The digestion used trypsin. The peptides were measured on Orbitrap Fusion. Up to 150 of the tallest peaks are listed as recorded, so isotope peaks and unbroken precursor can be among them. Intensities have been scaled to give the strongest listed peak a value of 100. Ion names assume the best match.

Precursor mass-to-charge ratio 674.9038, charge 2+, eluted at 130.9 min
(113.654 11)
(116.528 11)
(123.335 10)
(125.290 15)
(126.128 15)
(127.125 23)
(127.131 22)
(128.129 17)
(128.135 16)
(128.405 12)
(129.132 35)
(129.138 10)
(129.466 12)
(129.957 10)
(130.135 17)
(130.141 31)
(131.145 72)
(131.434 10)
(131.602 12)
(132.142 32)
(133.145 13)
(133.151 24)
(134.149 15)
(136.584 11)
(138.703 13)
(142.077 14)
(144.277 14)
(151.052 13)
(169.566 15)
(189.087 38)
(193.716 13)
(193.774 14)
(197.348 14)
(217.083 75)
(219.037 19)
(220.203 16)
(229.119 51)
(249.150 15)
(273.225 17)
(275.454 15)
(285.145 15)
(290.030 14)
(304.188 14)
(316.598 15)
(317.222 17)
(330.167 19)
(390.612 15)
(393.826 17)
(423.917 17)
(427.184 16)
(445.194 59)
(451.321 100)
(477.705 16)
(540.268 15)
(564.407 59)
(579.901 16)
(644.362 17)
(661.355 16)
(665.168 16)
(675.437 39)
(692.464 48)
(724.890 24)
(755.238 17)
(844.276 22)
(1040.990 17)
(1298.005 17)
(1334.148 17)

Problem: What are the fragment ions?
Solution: tag reporter (126.128) | tag reporter (127.125) | tag reporter (127.131) | tag reporter (128.129) | tag reporter (128.135) | tag reporter (129.132) | tag reporter (129.138) | tag reporter (130.135) | tag reporter (130.141) | tag reporter (131.145) | tag reporter (132.142) | tag reporter (133.145) | tag reporter (133.151) | tag reporter (134.149) | a2 (189.087) | b2 (217.083) | int ID (229.119) | b3 (330.167) | b4-H2O (427.184) | b4 (445.194) | y1 (451.321) | b5-H2O (540.268) | y2 (564.407) | y3 (692.464)

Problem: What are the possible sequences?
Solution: {"SEIDLVQIK(tmtpro)": "firm, 99%"}

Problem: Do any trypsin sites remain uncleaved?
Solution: Count: 0.

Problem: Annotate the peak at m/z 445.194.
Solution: The peak at m/z 445.194 is b4: the first 4 residues (SEID), charge 1+.

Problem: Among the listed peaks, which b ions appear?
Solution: b2, b3 and b4.